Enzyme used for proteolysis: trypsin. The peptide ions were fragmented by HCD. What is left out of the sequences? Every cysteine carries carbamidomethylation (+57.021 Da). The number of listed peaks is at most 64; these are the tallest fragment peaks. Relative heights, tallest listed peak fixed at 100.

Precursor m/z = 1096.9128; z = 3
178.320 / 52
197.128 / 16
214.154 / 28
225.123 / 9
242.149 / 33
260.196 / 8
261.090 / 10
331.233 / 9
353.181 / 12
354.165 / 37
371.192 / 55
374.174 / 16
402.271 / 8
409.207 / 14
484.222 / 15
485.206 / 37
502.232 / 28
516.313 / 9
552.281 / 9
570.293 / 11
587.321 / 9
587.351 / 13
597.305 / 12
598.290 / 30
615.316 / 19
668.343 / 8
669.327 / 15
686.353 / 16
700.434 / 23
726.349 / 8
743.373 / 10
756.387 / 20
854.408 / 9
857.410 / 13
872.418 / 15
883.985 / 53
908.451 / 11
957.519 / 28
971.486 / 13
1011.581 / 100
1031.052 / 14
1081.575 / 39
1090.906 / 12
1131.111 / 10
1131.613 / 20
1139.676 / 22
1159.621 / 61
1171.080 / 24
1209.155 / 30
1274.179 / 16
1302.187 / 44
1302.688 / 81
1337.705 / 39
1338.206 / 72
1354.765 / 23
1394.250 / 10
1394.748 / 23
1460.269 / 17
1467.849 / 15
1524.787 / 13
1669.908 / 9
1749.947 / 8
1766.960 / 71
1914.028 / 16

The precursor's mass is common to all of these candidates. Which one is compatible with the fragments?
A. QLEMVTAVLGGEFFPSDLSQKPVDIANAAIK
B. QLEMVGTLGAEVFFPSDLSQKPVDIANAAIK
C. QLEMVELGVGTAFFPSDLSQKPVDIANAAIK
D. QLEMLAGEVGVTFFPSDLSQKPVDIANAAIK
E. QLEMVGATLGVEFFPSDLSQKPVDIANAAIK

Candidate D.

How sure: secure
Identified fragments:
260.20 y2
331.23 y3
402.27 y4
516.31 y5
587.35 y6
700.43 y7
1011.58 y10
1139.68 y11
1354.77 y13
1467.85 y14
1669.91 y16
1766.96 y17
883.99 y17^2
1914.03 y18
957.52 y18^2
1031.05 y19^2
1081.58 y20^2
1131.11 y21^2
1159.62 y22^2
1209.16 y23^2
1302.19 y25^2
1337.71 y26^2
1394.25 y27^2
242.15 b2
371.19 b3
502.23 b4
615.32 b5
686.35 b6
743.37 b7
872.42 b8
971.49 b9
1749.95 y17-NH3
225.12 b2-NH3
353.18 b3-H2O
354.17 b3-NH3
484.22 b4-H2O
485.21 b4-NH3
597.31 b5-H2O
598.29 b5-NH3
668.34 b6-H2O
669.33 b6-NH3
726.35 b7-NH3
854.41 b8-H2O
214.15 a2
587.32 a5
1090.91 prec-H2O^3
197.13 int PV
261.09 int EM
374.17 int LEM
1131.61 y21^2 iso1
1302.69 y25^2 iso1
1338.21 y26^2 iso1
1394.75 y27^2 iso1